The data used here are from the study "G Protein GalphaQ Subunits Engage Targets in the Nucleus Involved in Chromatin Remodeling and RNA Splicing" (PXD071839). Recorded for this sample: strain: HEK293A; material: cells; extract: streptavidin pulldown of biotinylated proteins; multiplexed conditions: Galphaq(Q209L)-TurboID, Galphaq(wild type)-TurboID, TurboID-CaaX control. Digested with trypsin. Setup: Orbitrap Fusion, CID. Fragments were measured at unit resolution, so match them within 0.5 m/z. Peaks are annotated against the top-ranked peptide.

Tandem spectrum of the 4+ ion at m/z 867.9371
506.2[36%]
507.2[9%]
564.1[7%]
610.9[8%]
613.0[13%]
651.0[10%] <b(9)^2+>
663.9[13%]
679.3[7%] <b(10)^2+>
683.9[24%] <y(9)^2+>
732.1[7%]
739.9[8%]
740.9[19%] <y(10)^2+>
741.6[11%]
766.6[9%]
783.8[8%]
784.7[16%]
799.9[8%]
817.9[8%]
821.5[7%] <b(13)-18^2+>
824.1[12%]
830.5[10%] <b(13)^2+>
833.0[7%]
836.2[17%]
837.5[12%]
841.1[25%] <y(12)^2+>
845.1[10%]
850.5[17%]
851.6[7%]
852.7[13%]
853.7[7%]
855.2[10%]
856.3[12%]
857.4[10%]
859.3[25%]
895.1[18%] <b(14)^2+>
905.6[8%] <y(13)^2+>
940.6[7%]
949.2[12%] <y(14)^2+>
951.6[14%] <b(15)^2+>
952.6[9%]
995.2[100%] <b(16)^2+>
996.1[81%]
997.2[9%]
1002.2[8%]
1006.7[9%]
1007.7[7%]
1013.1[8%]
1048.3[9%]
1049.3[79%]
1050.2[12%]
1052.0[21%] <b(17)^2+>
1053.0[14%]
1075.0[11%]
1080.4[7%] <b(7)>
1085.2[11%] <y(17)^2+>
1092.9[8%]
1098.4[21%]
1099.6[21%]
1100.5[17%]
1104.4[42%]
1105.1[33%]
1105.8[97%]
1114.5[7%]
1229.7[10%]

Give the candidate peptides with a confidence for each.
[TMTpro]-RGPNYTSGYGTNSELSNPSETESERK[TMTpro]
Match probability: 0.99

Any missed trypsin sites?
2: after R1 and R25.